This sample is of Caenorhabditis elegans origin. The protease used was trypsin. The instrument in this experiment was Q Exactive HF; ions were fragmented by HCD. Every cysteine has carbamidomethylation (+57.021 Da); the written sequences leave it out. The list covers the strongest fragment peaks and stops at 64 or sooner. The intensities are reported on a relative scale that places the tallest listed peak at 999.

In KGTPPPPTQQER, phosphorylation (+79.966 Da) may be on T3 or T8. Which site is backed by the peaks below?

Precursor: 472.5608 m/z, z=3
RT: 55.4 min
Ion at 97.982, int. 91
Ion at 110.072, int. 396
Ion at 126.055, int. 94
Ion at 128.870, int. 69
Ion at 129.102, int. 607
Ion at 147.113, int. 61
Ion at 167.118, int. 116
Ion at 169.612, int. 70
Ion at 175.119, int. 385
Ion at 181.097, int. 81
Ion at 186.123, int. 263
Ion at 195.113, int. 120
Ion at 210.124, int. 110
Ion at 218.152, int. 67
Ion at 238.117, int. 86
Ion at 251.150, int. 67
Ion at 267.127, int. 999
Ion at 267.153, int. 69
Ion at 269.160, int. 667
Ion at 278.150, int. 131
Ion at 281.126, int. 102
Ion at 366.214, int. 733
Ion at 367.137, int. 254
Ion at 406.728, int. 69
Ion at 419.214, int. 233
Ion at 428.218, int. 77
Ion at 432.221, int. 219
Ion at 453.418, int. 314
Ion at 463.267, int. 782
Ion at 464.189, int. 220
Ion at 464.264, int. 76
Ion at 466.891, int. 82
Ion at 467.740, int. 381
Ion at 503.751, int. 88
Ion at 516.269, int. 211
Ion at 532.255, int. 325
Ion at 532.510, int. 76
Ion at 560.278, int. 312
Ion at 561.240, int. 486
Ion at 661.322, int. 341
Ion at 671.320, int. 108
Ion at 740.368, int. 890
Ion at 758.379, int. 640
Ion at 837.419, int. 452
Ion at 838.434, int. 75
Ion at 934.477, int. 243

T3 bears the modification, and the peptide is KGT[Phospho]PPPPTQQER. Fits T3, not T8: b5 at 561.240, y5 at 661.322 and y6 at 758.379.

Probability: 95%
Annotated peaks: y6-H2O = 740.368, b5-H3PO4 = 463.267, b4-H3PO4 = 366.214, b3-H3PO4 = 269.160, y6 = 758.379, b5 = 561.240, y7-H2O = 837.419, y1 = 175.119, y8-H2O^2+ = 467.740, y5 = 661.322, y4 = 560.278, b2 = 186.123, b3 = 367.137, y8-H2O = 934.477, y7-H2O^2+ = 419.214, b4 = 464.189, y3 = 432.221, y9-H2O^2+ = 516.269, internal PP = 195.113, internal PP-CO = 167.118, b5^2+ = 281.126, p-NH3^3+ = 466.891, y7^2+ = 428.218